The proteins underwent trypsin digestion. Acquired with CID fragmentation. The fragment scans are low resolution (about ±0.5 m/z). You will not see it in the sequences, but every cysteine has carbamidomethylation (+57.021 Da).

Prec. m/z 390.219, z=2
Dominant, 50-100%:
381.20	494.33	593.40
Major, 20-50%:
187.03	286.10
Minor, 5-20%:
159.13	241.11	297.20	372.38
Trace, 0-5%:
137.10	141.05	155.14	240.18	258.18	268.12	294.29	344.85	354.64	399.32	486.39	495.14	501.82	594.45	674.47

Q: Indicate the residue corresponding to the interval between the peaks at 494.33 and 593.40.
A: The gap is 99.07, which matches valine (V), residue mass 99.07.

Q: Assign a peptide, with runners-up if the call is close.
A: DAVLSFK
Probability correct: 99%
Also possible: none in contention

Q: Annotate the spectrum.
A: {"y4": 494.33, "y5": 593.40, "y5++": 297.20, "b2": 187.03, "b3": 286.10, "b5": 486.39, "b3-H2O": 268.12, "a2": 159.13, "a3": 258.18, "y4 isotope": 495.14, "y5 isotope": 594.45}

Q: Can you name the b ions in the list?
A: b2, b3 and b5.

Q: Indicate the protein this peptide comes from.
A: 5-methyltetrahydropteroyltriglutamate--homocysteine methyltransferase (metE, A6QE38), residues 609 to 615.